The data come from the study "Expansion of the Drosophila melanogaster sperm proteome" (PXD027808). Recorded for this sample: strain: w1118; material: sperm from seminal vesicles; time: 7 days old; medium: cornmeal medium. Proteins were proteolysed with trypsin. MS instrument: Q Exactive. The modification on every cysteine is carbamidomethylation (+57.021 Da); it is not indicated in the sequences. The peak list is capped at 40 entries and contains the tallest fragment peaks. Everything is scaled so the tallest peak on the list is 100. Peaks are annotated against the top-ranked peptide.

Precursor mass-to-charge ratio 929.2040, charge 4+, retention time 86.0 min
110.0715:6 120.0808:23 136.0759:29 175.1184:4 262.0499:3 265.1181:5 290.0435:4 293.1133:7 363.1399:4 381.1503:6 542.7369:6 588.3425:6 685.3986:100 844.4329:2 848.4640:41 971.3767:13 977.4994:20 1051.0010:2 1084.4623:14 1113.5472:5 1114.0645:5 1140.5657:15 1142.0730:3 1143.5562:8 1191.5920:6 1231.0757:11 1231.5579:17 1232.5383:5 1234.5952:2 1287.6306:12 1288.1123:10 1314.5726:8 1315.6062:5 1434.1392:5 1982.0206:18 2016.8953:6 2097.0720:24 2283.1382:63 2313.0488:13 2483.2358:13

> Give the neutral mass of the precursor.
(m/z − 1.00728) × 4 = 3712.787 Da.

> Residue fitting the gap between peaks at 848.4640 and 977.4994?
It works out to 129.0354, which fits glutamate (E) (residue mass 129.0426).

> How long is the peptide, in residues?
It has 32 residues.

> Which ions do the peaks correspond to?
175.1184 = y1+ +R, 588.3425 = y5+, 685.3986 = y6+ +P, 848.4640 = y7+ +Y, 977.4994 = y8+ +E, 1140.5657 = y9+ +Y, 1982.0206 = y17+, 2097.0720 = y18+ +N[+0.9840], 1113.5472 = y19++ +E, 2283.1382 = y20+ +G, 1142.0730 = y20++, 1191.5920 = y21++ +V, 2483.2358 = y22+ +T, 381.1503 = b3+ +NEH, 971.3767 = b8+, 1084.4623 = b9+ +L, 542.7369 = b9++, 1231.5579 = b10+ +F, 2016.8953 = b18+, 1231.0757 = b22++, 1287.6306 = b23++ +I, 363.1399 = b3-H2O+, 1314.5726 = b11-H2O+, 265.1181 = YT internal, 293.1133 = YE internal, 110.0715 = H immonium, 120.0808 = F immonium, 136.0759 = Y immonium

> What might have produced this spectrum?
NEHPDYTNLFTVGEN[+0.9840]GARPTVFIYEYPSLNVR, 85% or none of these, 15%

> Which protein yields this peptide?
AT05261p (CG31652, Q58CJ1), residues 88 to 119.

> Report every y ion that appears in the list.
y1, y5, y6, y7, y8, y9, y17, y18, y19, y20, y21 and y22.

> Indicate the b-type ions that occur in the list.
b3, b8, b9, b10, b18, b22 and b23.

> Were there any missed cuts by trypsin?
No missed sites.